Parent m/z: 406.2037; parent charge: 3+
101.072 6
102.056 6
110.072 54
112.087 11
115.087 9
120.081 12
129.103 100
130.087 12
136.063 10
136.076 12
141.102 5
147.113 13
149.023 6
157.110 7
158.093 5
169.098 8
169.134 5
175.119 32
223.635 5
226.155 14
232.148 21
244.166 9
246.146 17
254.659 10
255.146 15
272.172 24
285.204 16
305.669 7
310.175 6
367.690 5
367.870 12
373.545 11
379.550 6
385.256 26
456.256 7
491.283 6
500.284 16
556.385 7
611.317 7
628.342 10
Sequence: RKS[Phospho]HQDLPR
Certainty: 0.99
Formula: C47H82N19O17P; Calculated mass: 1215.5874 Da; Precursor mass error: +1.6 ppm; Explained intensity: 49%; Precursor neutral mass: 1215.589 Da
Peak labels:
| m/z | ion |
|---|---|
| 110.072 | imm. H |
| 175.119 | y1 |
| 385.256 | y3 |
| 272.172 | y2 |
| 246.146 | b4-H3PO4²⁺ |
| 500.284 | y4 |
| 285.204 | b2 |
| 255.146 | y2-NH3 |
| 112.087 | imm. R-NH3 |
| 373.545 | parent-H3PO4³⁺ |
| 628.342 | y5 |
| 305.669 | y5-H2O²⁺ |
| 611.317 | y5-NH3 |
| 157.110 | y1-H2O |
| 101.072 | imm. Q |
| 491.283 | b4-H3PO4 |
| 310.175 | b5-H3PO4²⁺ |
| 158.093 | y1-NH3 |
| 367.690 | b6-H3PO4²⁺ |

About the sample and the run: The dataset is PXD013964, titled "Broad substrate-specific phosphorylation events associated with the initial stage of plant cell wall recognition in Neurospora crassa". The material is from Neurospora crassa. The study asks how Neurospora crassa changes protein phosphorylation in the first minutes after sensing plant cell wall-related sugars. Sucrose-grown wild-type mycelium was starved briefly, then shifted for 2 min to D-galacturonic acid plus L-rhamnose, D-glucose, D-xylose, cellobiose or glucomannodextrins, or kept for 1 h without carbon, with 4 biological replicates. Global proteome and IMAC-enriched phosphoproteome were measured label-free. The sample: strain: FGSC 2489; genotype: wild type; medium: Vogel's salts, pre-grown on 2% sucrose; treatment: cellobiose; dose: 0.5%; time: 2 minute; extract: IMAC phosphopeptide enrichment. Proteins were subjected to digestion with trypsin. The spectra were recorded on Q Exactive.